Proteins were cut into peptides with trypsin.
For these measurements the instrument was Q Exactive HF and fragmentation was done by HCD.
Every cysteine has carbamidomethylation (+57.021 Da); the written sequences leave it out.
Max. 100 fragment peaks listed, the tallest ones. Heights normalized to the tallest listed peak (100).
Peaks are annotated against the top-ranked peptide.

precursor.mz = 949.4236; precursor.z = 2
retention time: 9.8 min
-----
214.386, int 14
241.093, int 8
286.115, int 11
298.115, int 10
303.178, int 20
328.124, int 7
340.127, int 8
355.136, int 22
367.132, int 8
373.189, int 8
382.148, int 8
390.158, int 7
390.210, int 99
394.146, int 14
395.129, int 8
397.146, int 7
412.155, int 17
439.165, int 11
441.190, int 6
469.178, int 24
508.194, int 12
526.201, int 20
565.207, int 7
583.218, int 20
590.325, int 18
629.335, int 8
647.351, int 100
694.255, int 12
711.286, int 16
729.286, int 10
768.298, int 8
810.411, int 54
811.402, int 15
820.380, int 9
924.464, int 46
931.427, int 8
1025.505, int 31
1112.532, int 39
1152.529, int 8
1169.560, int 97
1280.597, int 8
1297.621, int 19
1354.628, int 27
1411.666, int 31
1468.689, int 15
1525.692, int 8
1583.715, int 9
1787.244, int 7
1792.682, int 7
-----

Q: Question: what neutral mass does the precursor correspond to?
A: Applying (m/z − 1.00728) × 2 yields 1896.833 Da.

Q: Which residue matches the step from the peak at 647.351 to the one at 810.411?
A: The gap comes to 163.060. The residue that fits is tyrosine (Y), residue mass 163.063.

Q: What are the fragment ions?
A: b4-H2O = 241.093; b5-H2O = 298.115; y2 = 303.178; b6-H2O = 355.136; y3-NH3 = 373.189; y3 = 390.210; b7-H2O = 412.155; b8-H2O = 469.178; b9-H2O = 526.201; b10-H2O = 583.218; y4 = 590.325; y5-H2O = 629.335; y5 = 647.351; b11-H2O = 711.286; b11 = 729.286; b12-H2O = 768.298; y6 = 810.411; y17 2+ = 820.380; y7 = 924.464; y8 = 1025.505; y9 = 1112.532; y10-NH3 = 1152.529; y10 = 1169.560; y11-NH3 = 1280.597; y11 = 1297.621; y12 = 1354.628; y13 = 1411.666; y14 = 1468.689; y15 = 1525.692

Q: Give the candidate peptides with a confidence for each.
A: GSGGGGGGGGQGSTNYGK[Lactyl]SQR - 90%

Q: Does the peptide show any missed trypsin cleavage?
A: No, none.